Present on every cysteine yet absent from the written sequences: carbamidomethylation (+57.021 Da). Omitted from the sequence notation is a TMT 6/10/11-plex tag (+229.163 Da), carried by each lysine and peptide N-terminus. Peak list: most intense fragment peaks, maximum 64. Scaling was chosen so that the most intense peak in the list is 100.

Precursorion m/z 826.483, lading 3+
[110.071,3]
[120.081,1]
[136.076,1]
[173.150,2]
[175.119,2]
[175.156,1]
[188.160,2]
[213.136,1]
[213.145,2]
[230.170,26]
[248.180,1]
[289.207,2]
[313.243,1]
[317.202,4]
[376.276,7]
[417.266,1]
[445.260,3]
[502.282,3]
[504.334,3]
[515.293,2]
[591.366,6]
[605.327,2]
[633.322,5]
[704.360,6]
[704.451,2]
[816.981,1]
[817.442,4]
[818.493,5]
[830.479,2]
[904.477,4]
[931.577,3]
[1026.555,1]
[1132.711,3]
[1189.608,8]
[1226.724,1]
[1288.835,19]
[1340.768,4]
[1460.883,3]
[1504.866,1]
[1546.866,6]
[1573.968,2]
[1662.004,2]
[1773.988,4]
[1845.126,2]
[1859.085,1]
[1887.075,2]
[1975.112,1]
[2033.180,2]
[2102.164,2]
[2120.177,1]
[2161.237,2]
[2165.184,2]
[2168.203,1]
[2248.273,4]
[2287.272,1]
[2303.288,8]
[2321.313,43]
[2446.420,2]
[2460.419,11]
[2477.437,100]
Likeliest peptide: SQGMALSLGDKINLSQK [99%]
PTMs: only the fixed ones
Molecular formula: C99[13C]12H192N25[15N]3O32S
Explained intensity: 69%
Neutral mass: 2476.427 Da
Assignments:
[110.071,3] ?
[120.081,1] ?
[136.076,1] ?
[173.150,2] ?
[175.119,2] ?
[175.156,1] ?
[188.160,2] ?
[213.136,1] ?
[213.145,2] ?
[230.170,26] tag ion
[248.180,1] ?
[289.207,2] a1
[313.243,1] ?
[317.202,4] b1
[376.276,7] y1
[417.266,1] a2
[445.260,3] b2
[502.282,3] b3
[504.334,3] y2
[515.293,2] ?
[591.366,6] y3
[605.327,2] a4
[633.322,5] b4
[704.360,6] b5
[704.451,2] y4
[816.981,1] ?
[817.442,4] b6
[818.493,5] y5
[830.479,2] b12^2
[904.477,4] b7
[931.577,3] y6
[1026.555,1] ?
[1132.711,3] ?
[1189.608,8] b10
[1226.724,1] ?
[1288.835,19] y7
[1340.768,4] ?
[1460.883,3] y9
[1504.866,1] ?
[1546.866,6] b11
[1573.968,2] y10
[1662.004,2] ?
[1773.988,4] b13
[1845.126,2] y13
[1859.085,1] a14
[1887.075,2] b14
[1975.112,1] ?
[2033.180,2] y15
[2102.164,2] b16
[2120.177,1] ?
[2161.237,2] y16
[2165.184,2] ?
[2168.203,1] ?
[2248.273,4] ?
[2287.272,1] ?
[2303.288,8] ?
[2321.313,43] ?
[2446.420,2] ?
[2460.419,11] ?
[2477.437,100] parent

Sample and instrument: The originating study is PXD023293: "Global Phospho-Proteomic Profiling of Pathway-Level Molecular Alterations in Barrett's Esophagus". Species: Homo sapiens. The digestion used trypsin. Data were collected on Q Exactive HF-X. Peaks come from MaxQuant's processed lists, in which most multiply charged fragments are given as 1+.